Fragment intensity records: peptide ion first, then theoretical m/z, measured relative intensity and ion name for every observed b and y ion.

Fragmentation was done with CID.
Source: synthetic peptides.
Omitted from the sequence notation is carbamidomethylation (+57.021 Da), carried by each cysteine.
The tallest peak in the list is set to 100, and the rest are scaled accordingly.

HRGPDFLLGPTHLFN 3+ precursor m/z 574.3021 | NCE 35
<peaks>
176.098|1 [b3++]
224.624|1 [b4++]
280.129|3 [y2+]
282.138|18 [b5++]
294.167|1 [b2+]
316.164|2 [y5++]
351.189|1 [b3+]
355.672|14 [b6++]
364.690|7 [y6++]
393.201|11 [y7++]
393.213|11 [y3+]
412.214|96 [b7++]
448.242|1 [b4+]
449.743|16 [y8++]
468.756|96 [b8++]
497.267|100 [b9++]
506.285|6 [y9++]
530.272|38 [y4+]
545.793|14 [b10++]
563.268|6 [b5+]
596.317|6 [b11++]
631.320|2 [y5+]
637.332|1 [y11++]
664.847|12 [b12++]
685.859|1 [y12++]
710.337|7 [b6+]
714.370|4 [y13++]
721.389|28 [b13++]
728.373|31 [y6+]
785.394|53 [y7+]
792.420|1 [y14++]
794.923|50 [b14++]
823.421|18 [b7+]
898.478|18 [y8+]
936.505|8 [b8+]
993.526|5 [b9+]
1011.562|2 [y9+]
1158.631|3 [y10+]
</peaks>

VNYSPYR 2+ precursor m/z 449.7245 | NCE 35
<peaks>
175.119|1 [y1+]
214.119|38 [b2+]
338.182|1 [y2+]
343.169|3 [y5++]
377.182|24 [b3+]
400.190|4 [y6++]
435.235|43 [y3+]
464.214|6 [b4+]
522.267|46 [y4+]
561.267|1 [b5+]
685.330|100 [y5+]
724.330|1 [b6+]
799.373|8 [y6+]
</peaks>

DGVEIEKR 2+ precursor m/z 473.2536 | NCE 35
<peaks>
173.056|1 [b2+]
175.119|4 [y1+]
272.124|7 [b3+]
273.174|1 [y4++]
303.214|11 [y2+]
337.695|11 [y5++]
386.198|1 [b7++]
387.229|10 [y6++]
401.167|7 [b4+]
415.740|100 [y7++]
432.257|12 [y3+]
514.251|2 [b5+]
545.341|18 [y4+]
643.293|3 [b6+]
674.383|30 [y5+]
771.388|1 [b7+]
773.452|1 [y6+]
830.473|1 [y7+]
</peaks>

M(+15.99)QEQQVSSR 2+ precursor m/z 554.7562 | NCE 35
<peaks>
175.119|8 [y1+]
262.151|16 [y2+]
276.101|21 [b2+]
349.183|100 [y3+]
352.688|1 [y6++]
405.144|23 [b3+]
417.209|5 [y7++]
448.251|33 [y4+]
533.202|37 [b4+]
576.310|34 [y5+]
661.261|27 [b5+]
704.369|58 [y6+]
760.329|45 [b6+]
833.411|76 [y7+]
847.361|13 [b7+]
934.393|5 [b8+]
961.470|2 [y8+]
</peaks>